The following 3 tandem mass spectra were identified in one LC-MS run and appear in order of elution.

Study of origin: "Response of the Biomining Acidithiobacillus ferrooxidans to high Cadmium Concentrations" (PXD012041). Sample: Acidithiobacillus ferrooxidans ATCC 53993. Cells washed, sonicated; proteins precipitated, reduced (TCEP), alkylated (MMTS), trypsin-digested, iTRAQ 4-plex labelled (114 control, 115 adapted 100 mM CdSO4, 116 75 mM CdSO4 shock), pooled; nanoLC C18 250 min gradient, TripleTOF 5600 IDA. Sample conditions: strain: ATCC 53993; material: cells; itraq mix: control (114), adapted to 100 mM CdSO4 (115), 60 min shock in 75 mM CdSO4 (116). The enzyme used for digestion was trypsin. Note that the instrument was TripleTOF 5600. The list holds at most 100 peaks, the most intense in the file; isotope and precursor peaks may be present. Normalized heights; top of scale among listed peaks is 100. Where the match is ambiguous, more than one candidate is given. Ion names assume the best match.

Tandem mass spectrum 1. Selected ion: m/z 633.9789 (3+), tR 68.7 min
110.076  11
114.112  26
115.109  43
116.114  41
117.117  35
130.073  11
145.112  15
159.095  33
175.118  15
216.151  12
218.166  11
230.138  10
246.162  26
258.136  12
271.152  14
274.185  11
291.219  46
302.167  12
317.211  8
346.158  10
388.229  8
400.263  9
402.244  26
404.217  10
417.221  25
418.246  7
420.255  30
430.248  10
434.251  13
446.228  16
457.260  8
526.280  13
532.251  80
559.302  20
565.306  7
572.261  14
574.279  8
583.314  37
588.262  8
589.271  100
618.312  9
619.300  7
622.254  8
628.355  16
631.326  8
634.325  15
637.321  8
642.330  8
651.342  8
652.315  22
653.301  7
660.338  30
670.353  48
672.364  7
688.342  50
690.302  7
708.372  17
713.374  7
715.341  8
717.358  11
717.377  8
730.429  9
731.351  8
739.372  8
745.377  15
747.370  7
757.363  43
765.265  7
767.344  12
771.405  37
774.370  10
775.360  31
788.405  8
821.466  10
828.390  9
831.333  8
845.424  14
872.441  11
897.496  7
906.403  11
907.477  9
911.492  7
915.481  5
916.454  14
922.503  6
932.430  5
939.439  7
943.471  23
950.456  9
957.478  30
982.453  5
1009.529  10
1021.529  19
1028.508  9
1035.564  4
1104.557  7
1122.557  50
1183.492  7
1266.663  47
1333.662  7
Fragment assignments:
m/z 291.219: y1 +K[iTRAQ4plex]
m/z 420.255: y2 +E
m/z 583.314: y3 +Y
m/z 670.353: y4 +S
m/z 771.405: y5 +T
m/z 957.478: y6 +W
m/z 1028.508: y7 +A
m/z 417.221: b3 +[iTRAQ4plex]-ASN
m/z 532.251: b4 +D
m/z 589.271: b5 +G
m/z 688.342: b6 +V
m/z 775.360: b7 +S
m/z 872.441: b8 +P
m/z 943.471: b9 +A
m/z 274.185: y1-NH3
m/z 402.244: y2-H2O
m/z 565.306: y3-H2O
m/z 757.363: b7-H2O
m/z 159.095: immonium W
m/z 114.112: reporter
m/z 115.109: reporter
m/z 116.114: reporter
m/z 117.117: reporter
Best hit: [iTRAQ4plex]-ASNDGVSPAWTSYEK[iTRAQ4plex]
ID confidence: 0.99
Alternatives: none
Chemical formula: C78[13C]6H126N20[15N]2O28 | Theoretical neutral mass: 1898.9254 Da | Matched intensity: 48% | Bonds covered: 12 of 14 | Neutral mass: 1898.915 Da

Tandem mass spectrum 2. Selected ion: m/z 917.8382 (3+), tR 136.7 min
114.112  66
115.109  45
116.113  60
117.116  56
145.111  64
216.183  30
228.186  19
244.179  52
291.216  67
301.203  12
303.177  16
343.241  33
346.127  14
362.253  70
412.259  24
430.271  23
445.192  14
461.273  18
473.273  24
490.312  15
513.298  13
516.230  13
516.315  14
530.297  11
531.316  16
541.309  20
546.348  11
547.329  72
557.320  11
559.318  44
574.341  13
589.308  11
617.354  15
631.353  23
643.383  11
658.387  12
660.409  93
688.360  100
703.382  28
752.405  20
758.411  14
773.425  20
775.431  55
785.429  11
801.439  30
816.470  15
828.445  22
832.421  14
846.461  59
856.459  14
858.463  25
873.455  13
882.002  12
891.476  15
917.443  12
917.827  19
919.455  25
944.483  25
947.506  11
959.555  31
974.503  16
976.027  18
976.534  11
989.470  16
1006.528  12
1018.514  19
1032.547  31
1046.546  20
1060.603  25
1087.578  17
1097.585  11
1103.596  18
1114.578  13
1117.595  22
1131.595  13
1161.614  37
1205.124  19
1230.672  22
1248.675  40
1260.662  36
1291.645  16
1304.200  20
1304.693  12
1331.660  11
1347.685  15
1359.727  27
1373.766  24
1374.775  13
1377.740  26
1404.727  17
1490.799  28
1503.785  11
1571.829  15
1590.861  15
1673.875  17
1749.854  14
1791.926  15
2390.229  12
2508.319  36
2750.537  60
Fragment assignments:
m/z 291.216: y1 +K[iTRAQ4plex]
m/z 362.253: y2 +A
m/z 490.312: y3 +Q
m/z 547.329: y4 +G
m/z 660.409: y5 +L
m/z 775.431: y6 +D
m/z 959.555: y8 +LA
m/z 1060.603: y9 +T
m/z 1248.675: y11 +ST
m/z 1377.740: y12 +E
m/z 1490.799: y13 +L
m/z 882.002: y14++ +K[iTRAQ4plex]
m/z 947.506: y15++ +M
m/z 976.027: y16++ +G
m/z 1161.614: y19++ +EEI
m/z 1205.124: y20++ +S
m/z 2508.319: y21 +V
m/z 244.179: b1 +[iTRAQ4plex]-V
m/z 343.241: b2 +V
m/z 430.271: b3 +S
m/z 559.318: b4 +E
m/z 688.360: b5 +E
m/z 801.439: b6 +I
m/z 858.463: b7 +G
m/z 631.353: b9++ +MK[iTRAQ4plex]
m/z 752.405: b11++ +LE
m/z 1590.861: b12 +S
m/z 846.461: b13++ +T
m/z 1046.546: b17++
m/z 1131.595: b19++ +LG
m/z 2390.229: b20 +Q
m/z 473.273: y3-NH3
m/z 530.297: y4-NH3
m/z 643.383: y5-NH3
m/z 758.411: y6-NH3
m/z 828.445: y7-H2O
m/z 1230.672: y11-H2O
m/z 1359.727: y12-H2O
m/z 412.259: b3-H2O
m/z 541.309: b4-H2O
m/z 1673.875: b13-H2O
m/z 216.183: a1
m/z 445.192: int VSEE
m/z 574.341: int IGMK[iTRAQ4plex]
m/z 114.112: reporter
m/z 115.109: reporter
m/z 116.113: reporter
m/z 117.116: reporter
m/z 976.534: y16++ isotope
Best hit: [iTRAQ4plex]-VVSEEIGMK[iTRAQ4plex]LESTTLADLGQAK[iTRAQ4plex]
ID confidence: 0.99
Alternatives: none
Chemical formula: C111[13C]9H207N28[15N]3O39S | Theoretical neutral mass: 2750.5101 Da | Matched intensity: 64% | Bonds covered: 20 of 21 | Neutral mass: 2750.493 Da

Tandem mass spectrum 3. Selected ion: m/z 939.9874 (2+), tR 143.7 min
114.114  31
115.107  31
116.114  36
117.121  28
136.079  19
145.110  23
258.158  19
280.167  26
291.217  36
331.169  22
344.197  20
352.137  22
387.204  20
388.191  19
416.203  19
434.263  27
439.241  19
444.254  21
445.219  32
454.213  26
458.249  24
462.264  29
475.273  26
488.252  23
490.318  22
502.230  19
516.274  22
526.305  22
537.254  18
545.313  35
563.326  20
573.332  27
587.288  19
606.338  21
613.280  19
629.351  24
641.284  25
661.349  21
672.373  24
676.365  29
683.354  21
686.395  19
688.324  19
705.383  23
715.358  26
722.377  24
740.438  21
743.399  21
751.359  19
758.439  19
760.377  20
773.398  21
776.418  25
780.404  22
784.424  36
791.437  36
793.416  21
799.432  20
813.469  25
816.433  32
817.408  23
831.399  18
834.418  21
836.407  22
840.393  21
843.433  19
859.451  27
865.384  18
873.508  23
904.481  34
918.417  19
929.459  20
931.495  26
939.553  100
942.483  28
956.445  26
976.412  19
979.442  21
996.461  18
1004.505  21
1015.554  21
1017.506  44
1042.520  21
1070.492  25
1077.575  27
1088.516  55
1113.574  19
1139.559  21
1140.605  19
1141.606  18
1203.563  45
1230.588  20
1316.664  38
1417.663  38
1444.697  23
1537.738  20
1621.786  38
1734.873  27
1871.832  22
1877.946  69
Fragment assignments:
m/z 1017.506: y10
m/z 1088.516: y11 +A
m/z 1203.563: y12 +D
m/z 1316.664: y13 +L
m/z 1621.786: y16 +GFT
m/z 563.326: b4
m/z 791.437: b6 +LD
m/z 545.313: b4-H2O
m/z 145.110: tag ion
m/z 114.114: reporter
m/z 115.107: reporter
m/z 116.114: reporter
m/z 117.121: reporter
Best hit: [iTRAQ4plex]-LGFTLDAAAQAPIAAC[Methylthio]R
ID confidence: 0.90
Alternatives: none
Chemical formula: C79[13C]3H135N22[15N]O23S2 | Theoretical neutral mass: 1877.9614 Da | Matched intensity: 18% | Bonds covered: 5 of 16 | Neutral mass: 1877.960 Da